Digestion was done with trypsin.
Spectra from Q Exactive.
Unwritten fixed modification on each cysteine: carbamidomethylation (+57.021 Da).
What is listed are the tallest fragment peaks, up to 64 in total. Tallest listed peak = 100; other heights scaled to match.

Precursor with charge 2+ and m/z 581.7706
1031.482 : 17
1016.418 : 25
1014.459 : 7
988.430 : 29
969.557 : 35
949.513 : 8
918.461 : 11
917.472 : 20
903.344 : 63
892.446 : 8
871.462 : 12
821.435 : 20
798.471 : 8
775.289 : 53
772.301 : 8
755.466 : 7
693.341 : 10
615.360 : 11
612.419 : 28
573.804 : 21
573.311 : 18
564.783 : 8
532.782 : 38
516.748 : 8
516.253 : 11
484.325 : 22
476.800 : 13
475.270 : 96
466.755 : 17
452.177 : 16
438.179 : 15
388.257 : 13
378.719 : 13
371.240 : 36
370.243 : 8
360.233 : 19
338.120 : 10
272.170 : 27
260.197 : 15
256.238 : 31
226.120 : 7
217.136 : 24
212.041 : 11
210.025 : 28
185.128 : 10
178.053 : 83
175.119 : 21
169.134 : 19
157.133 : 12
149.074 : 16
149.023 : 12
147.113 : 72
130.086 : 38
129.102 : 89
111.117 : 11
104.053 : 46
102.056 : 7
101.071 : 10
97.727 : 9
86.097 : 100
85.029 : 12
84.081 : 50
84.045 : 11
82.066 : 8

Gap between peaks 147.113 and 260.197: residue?
The gap comes to 113.084. The residue that fits is leucine or isoleucine (L/I), residue mass 113.084.

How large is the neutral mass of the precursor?
Multiplying (m/z − 1.00728) by 2 gives a neutral mass of 1161.527 Da.

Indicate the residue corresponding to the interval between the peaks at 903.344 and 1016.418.
The residue mass of leucine or isoleucine (L/I) is 113.084, which matches the gap of 113.074.

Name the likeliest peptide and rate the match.
* MCDRPDQLK (firm, 99%)

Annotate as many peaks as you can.
imm L/I at 86.10, y(1)-H2O at 129.10, y(1) at 147.11, b(7) at 903.34, b(6) at 775.29, imm K-NH3 at 84.08, imm M at 104.05, y(1)-NH3 at 130.09, a(8) at 988.43, b(8) at 1016.42, y(8) at 1031.48, b(7)²⁺ at 452.18, y(2) at 260.20, y(3) at 388.26, y(6)²⁺ at 378.72, y(7) at 871.46, y(8)²⁺ at 516.25, imm Q-NH3 at 84.05, imm Q at 101.07, y(3)-H2O at 370.24, y(8)-NH3 at 1014.46

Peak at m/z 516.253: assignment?
The identity of the m/z 516.253 peak is y(8)²⁺: the last 8 residues (CDRPDQLK), charge 2+.

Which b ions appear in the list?
b6, b7 and b8.